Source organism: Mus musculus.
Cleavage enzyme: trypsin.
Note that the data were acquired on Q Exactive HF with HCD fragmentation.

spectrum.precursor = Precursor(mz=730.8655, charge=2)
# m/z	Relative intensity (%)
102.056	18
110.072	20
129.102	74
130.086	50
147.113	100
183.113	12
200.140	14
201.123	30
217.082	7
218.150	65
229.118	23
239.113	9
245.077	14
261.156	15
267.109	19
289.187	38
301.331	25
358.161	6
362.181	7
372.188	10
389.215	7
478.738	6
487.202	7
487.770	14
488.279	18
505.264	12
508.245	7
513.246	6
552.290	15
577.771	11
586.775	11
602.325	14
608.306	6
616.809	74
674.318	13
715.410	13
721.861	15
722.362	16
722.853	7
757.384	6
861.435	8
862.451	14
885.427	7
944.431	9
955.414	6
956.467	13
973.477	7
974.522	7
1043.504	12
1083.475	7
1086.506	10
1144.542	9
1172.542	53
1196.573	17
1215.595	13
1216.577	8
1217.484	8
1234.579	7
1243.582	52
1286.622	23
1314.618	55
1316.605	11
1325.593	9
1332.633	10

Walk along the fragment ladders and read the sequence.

The neutral mass calculated from the precursor m/z 730.8655 and charge 2+ is 1459.716 Da.

y ions: C-terminus first, starting mass water plus a proton (19.018):
y1 147.113: +128.095 = K
y2 218.150: +71.037 = A
y3 289.187: +71.037 = A
y5 505.264: +216.077 = a gap that fits C + L/I, or D + T, or E + S (order open)
y(n) 861.435: +356.171 = an open gap
y(n) 974.522: +113.087 = L/I
MH+ minus the last y ion: 486.20 = an open gap

We read the b series from the N-terminus, starting from a proton (1.007):
b2 229.118: +228.111 = a gap that fits D + L/I, or E + V, or M + P (order open)
b3 358.161: +129.043 = E
b4 487.202: +129.041 = E
b(n) 885.427: +398.225 = an open gap
b(n) 956.467: +71.040 = A
b(n) 1043.504: +87.037 = S
b(n) 1172.542: +129.038 = E
b(n) 1243.582: +71.040 = A
b(n) 1314.618: +71.036 = A
Delta (MH+ - H2O - last b): 128.10 = K

Across the two ladders, b 885.427 to the complement of y 861.435: 285.13 = a gap that fits E + R, or V + W (order open)

The steps fix {228.111}EEL{285.13}ASEAAK, where a mass stands for residues that they leave open. Each L may be isoleucine.

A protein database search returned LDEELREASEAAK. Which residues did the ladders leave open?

The gap of 228.111 is LD, calculated 228.111.
The gap of 285.13 is RE, calculated 285.144.
The whole peptide comes to 1459.715 Da, against 1459.716 measured.

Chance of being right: 99%
Ions assigned: y1 (147.113), y2 (218.150), y3 (289.187), y5 (505.264), y8 (861.435), y9 (974.522), y9^2 (487.770), y10^2 (552.290), y11^2 (616.809), y12^2 (674.318), b2 (229.118), b3 (358.161), b4 (487.202), b7 (885.427), b8 (956.467), b8^2 (478.738), b9 (1043.504), b10 (1172.542), b10^2 (586.775), b11 (1243.582), b12 (1314.618), y1-H2O (129.102), y1-NH3 (130.086), y2-H2O (200.140), y11-NH3 (1215.595), b9-H2O^2 (513.246), b10-H2O^2 (577.771), a2 (201.123), a10 (1144.542), a12 (1286.622), prec-H2O^2 (721.861), internal SE (217.082), internal DE (245.077), immonium E (102.056), prec-H2O^2 M+1 (722.362)